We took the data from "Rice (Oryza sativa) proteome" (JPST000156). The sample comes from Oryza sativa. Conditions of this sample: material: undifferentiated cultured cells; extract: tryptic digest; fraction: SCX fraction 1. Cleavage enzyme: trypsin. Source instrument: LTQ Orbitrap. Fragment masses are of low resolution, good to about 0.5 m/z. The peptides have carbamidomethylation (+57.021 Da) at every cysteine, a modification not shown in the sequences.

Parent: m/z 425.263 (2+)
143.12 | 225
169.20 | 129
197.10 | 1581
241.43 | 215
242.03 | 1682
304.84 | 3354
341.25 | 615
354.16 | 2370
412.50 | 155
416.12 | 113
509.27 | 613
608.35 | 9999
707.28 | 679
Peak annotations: 341.25 y3; 608.35 y6; 304.84 y6++; 707.28 y7; 354.16 y7++; 143.12 b2; 242.03 b3; 509.27 b6
Candidates, best first: {"AAVPVAPPK": 0.99}
PTMs: none
Formula: C40H68N10O10
Calculated monoisotopic mass: 848.5120 Da
Matched intensity: 90%
Bonds covered: 3 of 8
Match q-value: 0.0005